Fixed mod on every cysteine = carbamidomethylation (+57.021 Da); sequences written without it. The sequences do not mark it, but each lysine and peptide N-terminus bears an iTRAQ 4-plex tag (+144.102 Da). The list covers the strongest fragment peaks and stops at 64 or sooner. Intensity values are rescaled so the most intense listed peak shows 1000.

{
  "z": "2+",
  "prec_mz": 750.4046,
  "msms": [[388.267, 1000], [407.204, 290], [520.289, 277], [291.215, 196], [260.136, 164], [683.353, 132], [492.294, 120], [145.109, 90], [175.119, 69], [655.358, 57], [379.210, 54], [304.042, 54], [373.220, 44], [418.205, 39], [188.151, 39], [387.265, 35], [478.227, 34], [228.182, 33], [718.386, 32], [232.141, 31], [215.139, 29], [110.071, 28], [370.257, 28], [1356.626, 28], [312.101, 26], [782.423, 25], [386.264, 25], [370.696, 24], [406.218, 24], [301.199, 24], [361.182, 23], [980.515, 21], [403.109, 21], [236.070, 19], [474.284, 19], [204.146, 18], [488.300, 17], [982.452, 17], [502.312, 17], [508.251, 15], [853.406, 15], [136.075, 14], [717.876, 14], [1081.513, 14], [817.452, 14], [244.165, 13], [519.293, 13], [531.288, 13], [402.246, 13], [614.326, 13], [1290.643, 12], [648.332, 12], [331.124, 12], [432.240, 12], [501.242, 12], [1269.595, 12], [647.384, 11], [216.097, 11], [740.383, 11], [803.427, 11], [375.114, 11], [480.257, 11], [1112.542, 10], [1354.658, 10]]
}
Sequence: DFIYVSQDPK (99%)
Modified residues: only the fixed ones
Elemental formula: C64[13C]6H106N14[15N]2O20
Calculated mass: 1498.7911 Da
Matched intensity: 74%
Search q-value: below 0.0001
From protein: Trifunctional enzyme subunit beta, mitochondrial (Hadhb, Q99JY0)
Taxon: Mus musculus
Order not shown by the fragments: S6-D8
Explained peaks: immonium Y = 136.075, intact tag = 145.109, int. SQ = 216.097, a1+ = 232.141, b1+ = 260.136, y1+ = 291.215, int. SQD = 331.124, y2-H2O+ = 370.257, a2+ = 379.210, y2+ = 388.267, b2+ = 407.204, int. YVSQ = 478.227, a3+ = 492.294, b3+ = 520.289, y4-NH3+ = 614.326, a4+ = 655.358, b4+ = 683.353, y5+ = 718.386, b5+ = 782.423, y6+ = 817.452, y7+ = 980.515, b8+ = 1112.542

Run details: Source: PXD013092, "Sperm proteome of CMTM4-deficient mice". Biological source: Mus musculus. Sample details: material: sperm; itraq mix: Cmtm4 knockout and wild type. Cleavage enzyme: trypsin. Recorded on Q Exactive.